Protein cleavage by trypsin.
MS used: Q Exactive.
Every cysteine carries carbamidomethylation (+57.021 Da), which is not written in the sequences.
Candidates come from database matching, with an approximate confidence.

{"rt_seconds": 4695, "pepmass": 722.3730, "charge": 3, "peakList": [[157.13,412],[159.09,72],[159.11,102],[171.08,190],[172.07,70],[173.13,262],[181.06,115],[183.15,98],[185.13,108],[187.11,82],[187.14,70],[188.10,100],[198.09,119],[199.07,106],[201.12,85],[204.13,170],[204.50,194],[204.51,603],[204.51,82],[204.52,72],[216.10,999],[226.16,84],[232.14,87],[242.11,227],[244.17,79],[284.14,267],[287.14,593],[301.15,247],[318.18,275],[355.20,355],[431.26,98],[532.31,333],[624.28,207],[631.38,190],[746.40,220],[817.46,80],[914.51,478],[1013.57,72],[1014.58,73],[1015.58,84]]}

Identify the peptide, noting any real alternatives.
  TNALEPPHEYVPWVTINGK (near certain, 99%)

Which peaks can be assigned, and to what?
157.13 = int(AL-28); 159.09 = W immonium; 172.07 = int(NG); 173.13 = int(VT-28); 185.13 = int(AL); 187.11 = y2-17; 188.10 = a2; 198.09 = b2-18; 199.07 = b2-17; 201.12 = int(VT); 204.13 = y2; 216.10 = b2; 284.14 = int(PW); 287.14 = b3; 301.15 = y3-17; 318.18 = y3; 431.26 = y4; 532.31 = y5; 624.28 = int(PPHEY); 631.38 = y6; 817.46 = y7; 914.51 = y8; 1013.57 = y9; 1014.58 = y9 13C; 1015.58 = y9 13C2

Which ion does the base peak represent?
Identity of m/z 216.10: b2 - the first 2 residues (TN), charge 1+.

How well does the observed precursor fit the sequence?
The calculated m/z equals 722.3724; accordingly, the error equals +0.9 ppm.

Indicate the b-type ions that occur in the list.
b2 and b3.

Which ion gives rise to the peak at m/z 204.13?
The ion at m/z 204.13 is y2, corresponding to the last 2 residues (GK), charge 1+.